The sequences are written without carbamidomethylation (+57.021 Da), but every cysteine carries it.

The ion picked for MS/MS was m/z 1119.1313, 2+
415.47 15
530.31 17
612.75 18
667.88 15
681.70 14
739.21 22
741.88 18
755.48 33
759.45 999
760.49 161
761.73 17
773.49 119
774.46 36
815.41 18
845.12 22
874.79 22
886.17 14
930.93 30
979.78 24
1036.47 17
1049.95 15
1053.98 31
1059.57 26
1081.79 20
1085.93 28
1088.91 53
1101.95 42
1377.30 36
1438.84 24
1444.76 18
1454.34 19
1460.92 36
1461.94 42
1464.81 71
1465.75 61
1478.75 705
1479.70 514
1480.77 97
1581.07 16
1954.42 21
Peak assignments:
- 759.45: y7
- 1464.81: y14
- 530.31: b4
- 773.49: b6 +KD
- 1478.75: b13
- 755.48: b6-H2O
- 1460.92: b13-H2O
- 1461.94: b13-NH3
- 760.49: y7 13C
- 774.46: b6 13C
- 1465.75: y14 13C
- 1479.70: b13 13C
Likeliest peptide: (ac)-SRPFKDLAPVPLDPVFGLAR
Confidence in the match: fairly confident
Calculated monoisotopic mass: 2236.2368 Da
Share of listed intensity explained: 80%
Cleavages seen: 3 of 19
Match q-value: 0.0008
From protein: Aspartate aminotransferase (Tb10.70.3710, Q38BN3)
Precursor neutral mass: 2236.248 Da
Order not shown by the fragments: S1-F4, K5-D6, L7-D13, P14-R20

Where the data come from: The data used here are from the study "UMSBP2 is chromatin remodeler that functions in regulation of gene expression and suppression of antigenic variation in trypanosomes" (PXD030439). Sample species: Trypanosoma brucei. Recorded for this sample: material: cell lysate; treatment: affinity pull-down with TbUMSBP2 bait; extract: high-salt eluate, SDS-PAGE gel band, tryptic digest. Enzyme: trypsin. Instrument = LTQ Orbitrap; fragmentation = CID. Fragments were measured at unit resolution, so match them within 0.5 m/z.